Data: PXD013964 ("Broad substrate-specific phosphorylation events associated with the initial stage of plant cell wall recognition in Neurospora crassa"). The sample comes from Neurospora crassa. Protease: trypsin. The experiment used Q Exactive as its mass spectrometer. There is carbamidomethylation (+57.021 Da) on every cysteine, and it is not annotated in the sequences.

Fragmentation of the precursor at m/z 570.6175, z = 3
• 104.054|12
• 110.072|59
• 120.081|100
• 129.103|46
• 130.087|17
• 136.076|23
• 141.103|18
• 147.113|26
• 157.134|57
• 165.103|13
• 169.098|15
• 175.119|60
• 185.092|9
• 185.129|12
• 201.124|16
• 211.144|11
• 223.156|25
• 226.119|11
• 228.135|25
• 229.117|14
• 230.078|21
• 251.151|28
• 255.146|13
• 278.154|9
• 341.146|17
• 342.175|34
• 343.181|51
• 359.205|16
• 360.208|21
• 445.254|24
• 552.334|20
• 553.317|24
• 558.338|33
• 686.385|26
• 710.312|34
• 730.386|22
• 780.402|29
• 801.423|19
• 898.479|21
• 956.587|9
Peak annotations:
mz,ion
104.054,immonium M
110.072,immonium H
129.103,y1-H2O
130.087,y1-NH3
136.076,immonium Y
147.113,y1
157.134,a2
185.129,b2
278.154,y2
360.208,y6²⁺
Likeliest peptide: ALDNYYHNKIEAMK (good)
Modifications: none
Matched intensity: 27%
Bonds covered: 4 of 13
Species: Neurospora crassa